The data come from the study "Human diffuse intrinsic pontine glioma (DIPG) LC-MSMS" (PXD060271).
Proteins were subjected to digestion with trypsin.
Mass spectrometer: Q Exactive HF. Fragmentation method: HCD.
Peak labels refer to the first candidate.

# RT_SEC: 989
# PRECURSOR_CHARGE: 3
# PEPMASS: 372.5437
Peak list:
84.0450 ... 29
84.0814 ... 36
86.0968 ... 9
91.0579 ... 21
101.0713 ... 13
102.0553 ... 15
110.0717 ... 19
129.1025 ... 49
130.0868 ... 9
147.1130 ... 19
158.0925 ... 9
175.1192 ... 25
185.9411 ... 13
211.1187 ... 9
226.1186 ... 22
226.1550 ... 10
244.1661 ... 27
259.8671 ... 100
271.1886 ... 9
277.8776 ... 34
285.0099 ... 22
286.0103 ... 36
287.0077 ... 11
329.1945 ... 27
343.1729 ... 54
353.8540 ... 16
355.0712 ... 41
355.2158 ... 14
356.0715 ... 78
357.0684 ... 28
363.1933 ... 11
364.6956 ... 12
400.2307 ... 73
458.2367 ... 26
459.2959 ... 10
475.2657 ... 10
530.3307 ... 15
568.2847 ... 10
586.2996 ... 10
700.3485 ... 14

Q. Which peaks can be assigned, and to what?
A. 147.1130 y1+ +K | 244.1661 y2+ +P | 459.2959 y4+ +SK | 530.3307 y5+ +A | 329.1945 b3+ +RTA | 458.2367 b4+ +E | 586.2996 b5+ +Q | 129.1025 y1-H2O+ | 130.0868 y1-NH3+ | 226.1550 y2-H2O+ | 568.2847 b5-H2O+ | 84.0450 imm E-H2O | 84.0814 imm K-NH3 | 101.0713 imm Q | 102.0553 imm E

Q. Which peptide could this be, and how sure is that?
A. RTAEQASKPK [secure]